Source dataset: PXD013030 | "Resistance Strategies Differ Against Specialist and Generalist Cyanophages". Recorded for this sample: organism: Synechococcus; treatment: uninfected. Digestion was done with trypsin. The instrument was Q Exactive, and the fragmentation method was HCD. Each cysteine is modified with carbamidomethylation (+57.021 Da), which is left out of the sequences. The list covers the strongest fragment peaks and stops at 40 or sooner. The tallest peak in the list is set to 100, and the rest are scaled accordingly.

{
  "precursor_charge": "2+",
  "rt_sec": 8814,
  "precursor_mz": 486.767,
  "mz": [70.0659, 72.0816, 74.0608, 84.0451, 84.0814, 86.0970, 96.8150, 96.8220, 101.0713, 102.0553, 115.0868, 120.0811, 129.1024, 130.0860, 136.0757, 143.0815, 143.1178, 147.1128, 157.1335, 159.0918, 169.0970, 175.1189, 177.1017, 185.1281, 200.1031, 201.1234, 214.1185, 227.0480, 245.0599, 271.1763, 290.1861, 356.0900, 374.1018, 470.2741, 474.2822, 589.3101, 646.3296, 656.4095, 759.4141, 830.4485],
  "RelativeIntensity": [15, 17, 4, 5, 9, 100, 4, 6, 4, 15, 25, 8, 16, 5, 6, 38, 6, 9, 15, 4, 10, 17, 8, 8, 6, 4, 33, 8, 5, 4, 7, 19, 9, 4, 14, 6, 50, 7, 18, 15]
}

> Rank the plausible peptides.
AAALGDLWR (very high)

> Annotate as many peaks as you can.
86.0970 → immonium L/I
115.0868 → a2
143.0815 → b2
157.1335 → int. AL-CO
159.0918 → immonium W
175.1189 → y1
185.1281 → int. AL
214.1185 → b3
474.2822 → y3
589.3101 → y4
646.3296 → y5
759.4141 → y6
830.4485 → y7